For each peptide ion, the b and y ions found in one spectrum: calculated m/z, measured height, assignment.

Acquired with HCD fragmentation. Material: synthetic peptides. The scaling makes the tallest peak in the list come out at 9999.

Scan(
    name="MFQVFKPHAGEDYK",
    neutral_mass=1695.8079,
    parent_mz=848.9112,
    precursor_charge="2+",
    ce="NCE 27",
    mz_values=[147.113,279.116,310.176,407.175,506.243,611.267,636.813,653.312,682.304,694.327,709.857,775.858,781.407,783.391,916.416,1044.511,1086.555,1191.579,1272.619,1290.648,1387.646],
    intensity_values=[1100,1700,4599,7099,4299,1899,1000,1000,1200,1800,2199,800,900,1300,9999,2800,800,5600,1700,2300,1899],
    assignment=["y1","b2","y2","b3","b4","y5","b11 2+","b5","y6","b12 2+","y12 2+","b13 2+","b6","y13 2+","y8","y9","b9","y10","b11","y11","b12"]
)

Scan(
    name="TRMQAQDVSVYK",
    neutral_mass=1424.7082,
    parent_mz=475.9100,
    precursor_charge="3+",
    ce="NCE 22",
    mz_values=[147.113,248.642,258.156,259.131,294.650,298.176,310.176,355.690,358.679,389.197,409.245,416.193,419.719,455.237,465.727,496.277,509.243,517.255,584.787,588.292,595.345,710.372,716.351,831.378,838.430,909.468],
    intensity_values=[900,200,1000,1700,3100,400,1700,200,2300,1100,900,2500,1000,400,600,6298,300,4499,400,4499,2900,9999,700,2199,2400,900],
    assignment=["y1","y4 2+","b2","b4 2+","b5 2+","y5 2+","y2","y6 2+","b6 2+","b3","y3","b7 2+","y7 2+","y8 2+","b8 2+","y4","b9 2+","b4","y10 2+","b5","y5","y6","b6","b7","y7","y8"]
)

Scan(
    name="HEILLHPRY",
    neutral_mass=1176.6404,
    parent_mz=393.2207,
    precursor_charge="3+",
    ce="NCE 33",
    mz_values=[182.081,218.121,267.109,286.651,338.182,343.193,372.214,380.193,399.735,435.235,493.277,572.294,606.361,685.378,798.462],
    intensity_values=[300,300,2700,1000,500,200,100,3501,100,9999,4499,2800,1800,1200,800],
    assignment=["y1","y3 2+","b2","y4 2+","y2","y5 2+","b6 2+","b3","y6 2+","y3","b4","y4","b5","y5","y6"]
)

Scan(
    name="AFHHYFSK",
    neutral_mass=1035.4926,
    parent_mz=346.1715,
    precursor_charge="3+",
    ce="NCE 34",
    mz_values=[147.113,219.113,234.145,341.171,356.172,381.213,402.185,409.701,483.235,493.231,544.277,656.294,681.336,818.394],
    intensity_values=[6201,500,9999,1600,3200,5400,200,3300,100,1000,3100,300,2800,200],
    assignment=["y1","b2","y2","y5 2+","b3","y3","b6 2+","y6 2+","y7 2+","b4","y4","b5","y5","y6"]
)

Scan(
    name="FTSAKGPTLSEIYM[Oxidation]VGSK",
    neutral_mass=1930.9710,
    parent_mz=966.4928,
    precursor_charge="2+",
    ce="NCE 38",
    mz_values=[147.113,234.145,249.123,291.166,336.155,390.235,407.193,535.287,537.270,592.309,689.362,698.361,700.333,763.400,790.409,813.417,903.493,942.460,1029.492,1119.568,1232.652,1397.698],
    intensity_values=[2739,3288,5888,9999,3288,6713,1644,1644,3152,5205,548,1506,3972,548,685,2054,1233,411,1369,2739,1781,2602],
    assignment=["y1","y2","b2","y3","b3","y4","b4","b5","y5","b6","b7","b13 2+","y6","y14 2+","b8","y7","b9","y8","y9","b11","b12","y13"]
)

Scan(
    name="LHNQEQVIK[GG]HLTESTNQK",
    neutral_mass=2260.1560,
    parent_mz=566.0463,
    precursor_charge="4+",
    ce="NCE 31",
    mz_values=[147.113,251.150,275.171,311.651,365.193,375.680,389.214,425.214,460.738,471.588,490.262,493.252,504.611,529.267,547.297,562.297,577.294,622.294,650.336,671.012,671.355,706.337,706.878,716.698,727.897,750.353,756.412,807.384,820.442,849.421,884.963,886.458,920.468,1057.527],
    intensity_values=[1600,3601,500,1999,1200,1700,500,500,400,700,800,2500,500,1700,500,800,2099,3899,6201,900,1600,2400,9999,1300,500,3501,6201,2800,1400,1500,500,800,1700,1600],
    assignment=["y1","b2","y2","b5 2+","b3","b6 2+","y3","b7 2+","y8 2+","y11 3+","y4","b4","y12 3+","y9 2+","y13 3+","b13 3+","y5","b5","y10 2+","y16 3+","b10 2+","y6","y11 2+","y17 3+","b11 2+","b6","y12 2+","y7","y13 2+","b7","y14 2+","b14 2+","y8","y9"]
)

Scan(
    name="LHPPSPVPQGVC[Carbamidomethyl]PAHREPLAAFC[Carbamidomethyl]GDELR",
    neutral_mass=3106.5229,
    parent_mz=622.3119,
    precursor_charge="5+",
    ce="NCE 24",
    mz_values=[251.150,288.203,315.174,364.708,375.166,417.246,448.700,532.288,589.294,666.981,719.011,728.409,738.053,749.325,761.697,794.048,896.393,919.952,967.430,999.967,1078.012],
    intensity_values=[685,274,3562,1644,685,274,685,1781,2329,137,548,3152,411,1781,411,9999,548,411,137,274,548],
    assignment=["b2","y2","b6 2+","b7 2+","y6 2+","y3","y7 2+","b5","y5","y17 3+","y19 3+","b7","b21 3+","y6","y20 3+","y21 3+","y7","y16 2+","y8","y17 2+","y19 2+"]
)

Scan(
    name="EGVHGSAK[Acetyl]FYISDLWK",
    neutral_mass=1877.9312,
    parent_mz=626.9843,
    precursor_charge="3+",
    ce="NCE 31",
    mz_values=[147.113,333.192,381.213,404.701,423.199,446.276,478.235,480.220,559.767,561.303,567.252,638.289,648.335,761.419,808.395,924.483,955.463,1071.551,1118.526],
    intensity_values=[1300,4099,200,2700,300,1500,900,700,200,1600,800,3000,9999,9301,8398,6298,5898,3200,1100],
    assignment=["y1","y2","y6 2+","b8 2+","b4","y3","b9 2+","b5","b10 2+","y4","b6","b7","y5","y6","b8","y7","b9","y8","b10"]
)

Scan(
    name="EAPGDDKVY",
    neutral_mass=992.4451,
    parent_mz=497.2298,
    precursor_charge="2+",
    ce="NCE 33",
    mz_values=[182.081,201.087,281.150,397.190,409.245,524.271,639.298,696.320,793.373,812.378],
    intensity_values=[3798,700,500,9999,400,400,300,1800,1500,100],
    assignment=["y1","b2","y2","y7 2+","y3","y4","y5","y6","y7","b8"]
)

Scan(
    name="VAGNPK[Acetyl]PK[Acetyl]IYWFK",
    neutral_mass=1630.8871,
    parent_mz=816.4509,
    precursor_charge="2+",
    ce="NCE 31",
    mz_values=[147.113,171.113,228.134,294.181,342.177,439.230,480.261,512.287,597.340,609.336,643.324,645.866,702.887,731.398,756.408,926.513,1023.566,1193.672,1290.724,1461.789],
    intensity_values=[800,1600,800,1300,1300,400,1000,500,600,700,1500,7402,200,200,700,300,9999,800,3401,200],
    assignment=["y1","b2","b3","y2","b4","b5","y3","y7 2+","y8 2+","b6","y4","y9 2+","y10 2+","y11 2+","y5","y6","y7","y8","y9","y11"]
)

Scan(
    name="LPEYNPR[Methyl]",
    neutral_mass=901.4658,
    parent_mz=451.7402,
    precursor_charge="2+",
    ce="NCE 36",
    mz_values=[189.135,211.144,286.187,395.198,400.230,563.294,692.336,789.389],
    intensity_values=[1400,500,2199,3798,1500,9398,9999,3300],
    assignment=["y1","b2","y2","y6 2+","y3","y4","y5","y6"]
)

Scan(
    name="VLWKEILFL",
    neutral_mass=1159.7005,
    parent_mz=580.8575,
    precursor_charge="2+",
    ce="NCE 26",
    mz_values=[132.102,213.160,279.170,392.254,441.776,515.310,656.377,762.476,769.461,882.545,948.555,1029.613,1061.639],
    intensity_values=[3501,3200,6601,400,1000,500,1000,1100,3300,9999,6699,3999,600],
    assignment=["y1","b2","y2","y3","b7 2+","b8 2+","b5","y6","b6","b7","y7","b8","y8"]
)